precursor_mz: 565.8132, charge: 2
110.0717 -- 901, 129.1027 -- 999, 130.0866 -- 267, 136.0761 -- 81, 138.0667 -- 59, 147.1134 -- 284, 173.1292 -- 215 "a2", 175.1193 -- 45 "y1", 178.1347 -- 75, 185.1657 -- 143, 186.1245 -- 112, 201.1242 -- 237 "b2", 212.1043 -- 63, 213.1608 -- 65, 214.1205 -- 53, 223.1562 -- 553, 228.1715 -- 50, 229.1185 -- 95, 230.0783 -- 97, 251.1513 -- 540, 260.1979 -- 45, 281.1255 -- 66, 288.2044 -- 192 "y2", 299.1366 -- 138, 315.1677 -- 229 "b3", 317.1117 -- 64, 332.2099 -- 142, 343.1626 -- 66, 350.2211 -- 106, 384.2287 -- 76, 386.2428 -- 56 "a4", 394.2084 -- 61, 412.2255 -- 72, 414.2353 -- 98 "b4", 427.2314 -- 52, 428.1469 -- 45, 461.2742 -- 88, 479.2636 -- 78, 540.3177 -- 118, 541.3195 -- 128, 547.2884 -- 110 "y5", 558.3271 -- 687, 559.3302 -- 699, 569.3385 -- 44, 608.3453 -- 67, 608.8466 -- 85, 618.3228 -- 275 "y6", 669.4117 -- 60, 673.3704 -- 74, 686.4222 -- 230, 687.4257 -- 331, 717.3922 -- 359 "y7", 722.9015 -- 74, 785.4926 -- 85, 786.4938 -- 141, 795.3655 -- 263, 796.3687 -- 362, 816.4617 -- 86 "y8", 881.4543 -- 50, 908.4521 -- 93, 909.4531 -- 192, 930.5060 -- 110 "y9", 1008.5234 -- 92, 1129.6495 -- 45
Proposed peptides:
  SLNVVAGSDLR, 99%
Mods: none; Protein match: Pyruvate kinase 1 (CDC19, P00549); Residues: 9-19; Observed mass: 1129.612 Da; Cleavage: one end was not made by the enzyme

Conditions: The sample under study is from Saccharomyces cerevisiae. The sample: material: mitochondria; method: Orbitrap Exploris 480, DDA positive mode. Proteins were proteolysed with trypsin.